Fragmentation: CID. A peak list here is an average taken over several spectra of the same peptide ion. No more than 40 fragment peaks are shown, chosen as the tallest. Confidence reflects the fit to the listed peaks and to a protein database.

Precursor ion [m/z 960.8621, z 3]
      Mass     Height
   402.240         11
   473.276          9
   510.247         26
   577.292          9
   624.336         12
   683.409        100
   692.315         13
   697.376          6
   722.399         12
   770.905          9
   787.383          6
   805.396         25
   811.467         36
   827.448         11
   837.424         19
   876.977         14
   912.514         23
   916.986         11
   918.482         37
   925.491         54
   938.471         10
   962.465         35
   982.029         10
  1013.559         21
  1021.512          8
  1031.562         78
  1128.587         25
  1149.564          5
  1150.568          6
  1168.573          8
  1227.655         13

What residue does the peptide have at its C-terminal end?
R = arginine.

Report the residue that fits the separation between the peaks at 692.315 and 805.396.
Gap: 113.081 | Match: leucine or isoleucine (L/I) | Residue mass: 113.084

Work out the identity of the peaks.
y3 at 402.240, y4 at 473.276, y6 at 683.409, y7 at 811.467, y8 at 912.514, y9 at 1013.559, y11 at 1227.655, y17++ at 925.491, y18++ at 982.029, b5 at 577.292, b6 at 692.315, b7 at 805.396, b8 at 918.482, b9 at 1031.562, y17-NH3++ at 916.986, b7-H2O at 787.383, internal-PPSVE at 510.247

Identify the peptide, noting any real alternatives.
YITAQDIILPPSVEIVDTTQPIANLR
Chance of being right: 99%

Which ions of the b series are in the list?
b5, b6, b7, b8 and b9.

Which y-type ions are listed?
y3, y4, y6, y7, y8, y9, y11, y17 and y18.

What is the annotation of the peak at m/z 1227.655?
The ion observed at m/z 1227.655 is y11. It represents the last 11 residues (VDTTQPIANLR), charge 1+.